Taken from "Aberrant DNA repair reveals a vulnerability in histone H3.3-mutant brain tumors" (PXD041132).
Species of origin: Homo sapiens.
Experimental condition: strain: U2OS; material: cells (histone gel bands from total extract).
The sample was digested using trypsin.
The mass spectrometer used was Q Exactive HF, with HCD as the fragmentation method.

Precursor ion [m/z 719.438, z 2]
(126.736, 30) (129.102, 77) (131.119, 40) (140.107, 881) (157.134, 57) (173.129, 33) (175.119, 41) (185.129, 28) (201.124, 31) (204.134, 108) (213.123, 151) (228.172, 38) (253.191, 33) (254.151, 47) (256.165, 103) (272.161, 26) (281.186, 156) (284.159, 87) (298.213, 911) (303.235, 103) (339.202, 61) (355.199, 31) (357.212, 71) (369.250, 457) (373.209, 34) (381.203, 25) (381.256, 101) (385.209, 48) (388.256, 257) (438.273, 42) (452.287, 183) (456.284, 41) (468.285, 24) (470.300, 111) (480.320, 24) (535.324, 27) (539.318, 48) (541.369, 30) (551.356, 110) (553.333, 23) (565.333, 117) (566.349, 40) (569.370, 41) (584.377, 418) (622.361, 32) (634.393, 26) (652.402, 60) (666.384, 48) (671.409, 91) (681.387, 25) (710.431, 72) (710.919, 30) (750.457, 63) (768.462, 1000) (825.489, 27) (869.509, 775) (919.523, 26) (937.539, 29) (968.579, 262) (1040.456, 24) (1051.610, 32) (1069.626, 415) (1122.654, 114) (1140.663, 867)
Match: LK[Propionyl]ATVTPSPVK[Propionyl]GK (strong, 90%)
PTMs: propionylation on K2 and propionylation on K11; Formula: C66H116N16O19; Theoretical neutral mass: 1436.8603 Da; Matched intensity: 79%; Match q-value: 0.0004; Source protein: Nuclear ubiquitous casein and cyclin-dependent kinase substrate 1 (NUCKS1, Q9H1E3); Organism: Homo sapiens
Fragment ions: 768.46 [y7]; 298.21 [b2]; 1140.66 [y11]; 869.51 [y8]; 369.25 [b3]; 584.38 [y5]; 1069.63 [y10]; 968.58 [y9]; 388.26 [y3]; 452.29 [b4-H2O]; 281.19 [b2-NH3]; 565.33 [PSPVK[Propionyl] internal]; 1122.65 [y11-H2O]; 470.30 [b4]; 551.36 [b5-H2O]; 204.13 [y2]; 256.17 [K[Propionyl]A internal]; 671.41 [y6]; 284.16 [SPV internal]; 129.10 [y1-H2O]; 710.43 [prec-H2O 2+]; 357.21 [K[Propionyl]AT internal]; 750.46 [y7-H2O]; 339.20 [K[Propionyl]AT-H2O internal]; 652.40 [b6-H2O]; 385.21 [VTPS internal]; 254.15 [ATV-H2O internal]; 438.27 [PVK[Propionyl]G internal]; 569.37 [b5]; 456.28 [K[Propionyl]ATV internal]; 228.17 [K[Propionyl]A-CO internal]; 373.21 [ATVT internal]; 173.13 [TV-CO internal]; 1051.61 [y10-H2O]; 201.12 [TV internal]; 541.37 [a5]; 710.92 [prec-NH3 2+]; 272.16 [ATV internal]; 468.29 [SPVK[Propionyl] internal]